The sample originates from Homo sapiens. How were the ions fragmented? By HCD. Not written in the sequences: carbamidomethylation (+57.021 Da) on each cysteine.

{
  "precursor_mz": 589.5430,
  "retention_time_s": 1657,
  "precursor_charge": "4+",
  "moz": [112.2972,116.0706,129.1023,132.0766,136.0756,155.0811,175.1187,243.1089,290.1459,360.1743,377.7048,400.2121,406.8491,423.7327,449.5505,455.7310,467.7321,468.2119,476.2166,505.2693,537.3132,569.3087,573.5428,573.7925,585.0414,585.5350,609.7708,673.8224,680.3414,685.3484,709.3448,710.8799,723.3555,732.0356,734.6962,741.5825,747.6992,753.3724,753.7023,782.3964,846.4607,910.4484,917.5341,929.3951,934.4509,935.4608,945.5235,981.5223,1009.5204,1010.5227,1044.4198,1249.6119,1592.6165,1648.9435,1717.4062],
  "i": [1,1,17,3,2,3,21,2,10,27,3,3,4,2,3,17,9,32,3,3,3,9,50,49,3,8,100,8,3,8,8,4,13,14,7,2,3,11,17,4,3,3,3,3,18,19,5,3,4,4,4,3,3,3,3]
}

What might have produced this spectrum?
PGM[Oxidation]NRPIQVKPADSESRGEDR
Estimated probability: 99%
Other candidates: n/a

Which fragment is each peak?
b2: 155.08
y1: 175.12
y2: 290.15
y6++: 360.17
y11+++: 406.85
y12+++: 449.55
b8++: 455.73
y8++: 468.21
y4: 476.22
b9++: 505.27
b10++: 569.31
p-CH4SO++++: 573.54
p-CH4SO++++ 13C: 573.79
p-H2O++++: 585.04
y11++: 609.77
y12++: 673.82
y18+++: 685.35
b13++: 710.88
y13++: 723.36
y20+++: 753.37
y20+++ 13C: 753.70
b7: 782.40
b8-CH4SO: 846.46
b8: 910.45
b9-CH4SO: 945.52
a9: 981.52
b9: 1009.52
b9 13C: 1010.52